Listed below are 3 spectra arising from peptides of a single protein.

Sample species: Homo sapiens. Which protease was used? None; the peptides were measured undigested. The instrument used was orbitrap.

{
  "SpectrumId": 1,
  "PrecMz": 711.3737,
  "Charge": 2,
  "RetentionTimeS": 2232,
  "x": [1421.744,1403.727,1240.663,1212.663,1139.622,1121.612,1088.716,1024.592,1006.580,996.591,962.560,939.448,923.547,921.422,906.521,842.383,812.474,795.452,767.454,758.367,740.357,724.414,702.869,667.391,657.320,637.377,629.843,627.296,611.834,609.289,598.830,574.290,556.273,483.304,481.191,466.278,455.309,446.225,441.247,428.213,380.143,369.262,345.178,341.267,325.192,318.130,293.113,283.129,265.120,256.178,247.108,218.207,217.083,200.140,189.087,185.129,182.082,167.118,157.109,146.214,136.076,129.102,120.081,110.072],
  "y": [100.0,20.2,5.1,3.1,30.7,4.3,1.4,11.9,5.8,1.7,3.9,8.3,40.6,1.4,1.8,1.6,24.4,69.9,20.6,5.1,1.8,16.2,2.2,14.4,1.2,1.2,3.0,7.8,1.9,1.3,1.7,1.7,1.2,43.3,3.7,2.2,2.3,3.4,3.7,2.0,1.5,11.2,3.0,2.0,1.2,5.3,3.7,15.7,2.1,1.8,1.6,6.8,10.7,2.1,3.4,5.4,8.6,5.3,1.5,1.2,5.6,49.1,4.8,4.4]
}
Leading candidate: RVLNPSGAKTDTY [near certain]
Annotated peaks: y1 (182.08), y2 (283.13), y5 (627.30), y8 (842.38), y9 (939.45), b2 (256.18), b3 (369.26), b4 (483.30), b6 (667.39), b7 (724.41), b8 (795.45), b9 (923.55), b10 (1024.59), b11 (1139.62), b12 (1240.66), y2-18 (265.12), y3-18 (380.14), y4-18 (481.19), y5-18 (609.29), b4-17 (466.28), b6-18^2+ (325.19), b9-17 (906.52), b10-18 (1006.58), b11-18 (1121.61), b12-18^2+ (611.83), a3 (341.27), a4 (455.31), a8 (767.45), p-17^2+ (702.87), p (1421.74), TD-28 internal (189.09), AK internal (200.14), TD internal (217.08), TDT internal (318.13), KTD internal (345.18), PSGAK internal (441.25), KTDT internal (446.23), immonium Y (136.08)

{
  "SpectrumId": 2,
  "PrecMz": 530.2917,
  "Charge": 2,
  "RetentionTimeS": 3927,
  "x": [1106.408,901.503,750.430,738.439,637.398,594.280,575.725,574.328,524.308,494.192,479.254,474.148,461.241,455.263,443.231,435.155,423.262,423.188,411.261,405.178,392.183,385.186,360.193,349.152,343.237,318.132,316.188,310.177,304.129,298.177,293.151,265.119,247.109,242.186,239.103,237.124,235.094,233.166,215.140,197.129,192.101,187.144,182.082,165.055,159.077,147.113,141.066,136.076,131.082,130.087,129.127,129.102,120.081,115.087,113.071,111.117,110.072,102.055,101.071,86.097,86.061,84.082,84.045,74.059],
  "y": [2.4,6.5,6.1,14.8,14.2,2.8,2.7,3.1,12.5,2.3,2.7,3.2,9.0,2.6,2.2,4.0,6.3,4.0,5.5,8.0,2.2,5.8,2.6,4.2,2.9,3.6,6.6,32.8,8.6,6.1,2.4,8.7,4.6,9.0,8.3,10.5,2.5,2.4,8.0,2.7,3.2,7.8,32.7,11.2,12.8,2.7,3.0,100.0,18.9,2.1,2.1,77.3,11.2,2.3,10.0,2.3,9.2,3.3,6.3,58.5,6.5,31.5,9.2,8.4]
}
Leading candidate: GTYTITIKY [near certain]
Annotated peaks: y1 (182.08), y2 (310.18), y3 (423.26), y4 (524.31), y5 (637.40), y6 (738.44), y7 (901.50), b2 (159.08), b4 (423.19), y2-17 (293.15), b2-18 (141.07), b3-18 (304.13), b4-18 (405.18), a2 (131.08), TI-28 internal (187.14), TI-18 internal (197.13), TI internal (215.14), TY-28 internal (237.12), IK internal (242.19), TY-18 internal (247.11), TY internal (265.12), TIT-18 internal (298.18), TIT internal (316.19), TIK internal (343.24), TYTI internal (479.25), immonium T (74.06), immonium K-17 (84.08), immonium L/I (86.10), immonium Y (136.08)

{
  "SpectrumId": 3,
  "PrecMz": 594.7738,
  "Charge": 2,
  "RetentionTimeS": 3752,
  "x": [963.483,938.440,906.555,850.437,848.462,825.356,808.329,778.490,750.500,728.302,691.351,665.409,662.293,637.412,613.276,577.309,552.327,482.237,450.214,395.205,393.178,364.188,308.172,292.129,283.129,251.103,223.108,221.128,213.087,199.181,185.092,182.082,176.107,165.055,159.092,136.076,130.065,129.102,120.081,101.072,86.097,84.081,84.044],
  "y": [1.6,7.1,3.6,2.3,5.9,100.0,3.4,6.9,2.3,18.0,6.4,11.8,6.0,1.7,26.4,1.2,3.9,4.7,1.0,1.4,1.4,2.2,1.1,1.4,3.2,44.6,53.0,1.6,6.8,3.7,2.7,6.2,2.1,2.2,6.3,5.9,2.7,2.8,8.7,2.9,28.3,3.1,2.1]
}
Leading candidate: SYLPDMSGRY [near certain]
Annotated peaks: y1 (182.08), y3 (395.21), y4 (482.24), y5 (613.28), y6 (728.30), y7 (825.36), y8 (938.44), b2 (251.10), b3 (364.19), y7-17 (808.33), a2 (223.11), PD-28 internal (185.09), PD internal (213.09), immonium L/I (86.10), immonium Y (136.08)

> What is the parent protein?
Filamin-C (FLNC, Q14315).